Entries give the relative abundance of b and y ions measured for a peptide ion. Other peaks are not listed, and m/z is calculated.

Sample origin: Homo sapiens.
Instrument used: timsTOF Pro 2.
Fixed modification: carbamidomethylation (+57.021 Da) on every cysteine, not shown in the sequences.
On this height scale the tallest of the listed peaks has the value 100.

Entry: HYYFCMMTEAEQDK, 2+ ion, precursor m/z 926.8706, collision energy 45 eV
301.13	54	b2
390.20	27	y3
464.19	55	b3
519.24	100	y4
590.28	46	y5
611.26	27	b4
771.29	65	b5
820.37	55	y7
902.33	20	b6
951.41	36	y8
1033.37	66	b7
1082.45	48	y9
1463.54	6	b11

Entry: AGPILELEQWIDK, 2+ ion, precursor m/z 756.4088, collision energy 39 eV
339.20	50	b4
375.22	52	y3
452.29	100	b5
561.30	25	y4
581.33	35	b6
689.36	64	y5
694.41	13	b7
818.40	20	y6
823.46	28	b8
931.49	40	y7
951.51	22	b9
1060.53	87	y8
1173.61	26	y9

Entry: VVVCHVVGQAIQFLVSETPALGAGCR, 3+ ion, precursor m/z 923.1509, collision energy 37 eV
401.21	45	y8^2
520.23	35	y5
595.30	42	b5
645.85	81	b12^2
704.35	42	y7
719.39	100	b13^2
793.44	36	b7
801.40	32	y8
803.41	98	y15^2
825.46	79	b15^2
902.45	54	y9
978.52	48	b9
984.02	69	b18^2
1049.56	70	b10
1118.53	30	y11
1162.64	56	b11
1217.59	92	y12

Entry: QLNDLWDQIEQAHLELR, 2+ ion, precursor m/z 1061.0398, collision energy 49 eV
356.19	43	b3
417.25	59	y3
471.22	48	b4
530.33	100	y4
584.30	97	b5
667.39	49	y5
738.43	41	y6
770.38	36	b6
866.48	33	y7
885.41	50	b7
995.53	48	y8
1013.47	23	b8
1108.61	27	y9
1236.67	11	y10
1351.70	49	y11

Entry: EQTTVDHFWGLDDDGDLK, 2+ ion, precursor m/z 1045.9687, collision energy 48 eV
260.20	100	y2
432.25	94	y4
662.30	98	y6
674.30	86	b6
777.33	77	y7
811.36	75	b7
958.43	76	b8
1144.51	59	b9
1659.69	36	b14

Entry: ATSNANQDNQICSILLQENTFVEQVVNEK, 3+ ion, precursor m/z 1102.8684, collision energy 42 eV
374.17	50	b4
390.20	55	y3
489.27	59	y4
588.34	61	y5
687.31	100	b7
716.39	34	y6
782.39	16	y13^2
802.33	70	b8
838.93	57	y14^2
845.44	49	y7
895.47	69	y15^2
944.50	77	y8
1091.57	26	y9
1157.52	55	b11
1192.62	22	y10
1435.71	38	y12
1517.66	26	b14
1676.85	33	y14

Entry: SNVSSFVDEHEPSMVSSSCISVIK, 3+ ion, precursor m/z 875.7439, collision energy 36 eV
202.08	88	b2
301.15	74	b3
388.18	100	b4
446.30	43	y4
475.21	79	b5
540.29	86	y10^2
559.38	64	y5
719.41	48	y6
806.44	64	y7
893.48	25	y8
952.94	35	y17^2
980.51	44	y9
1076.01	62	y19^2
1119.52	83	y20^2
1163.04	40	y21^2
1212.57	37	y22^2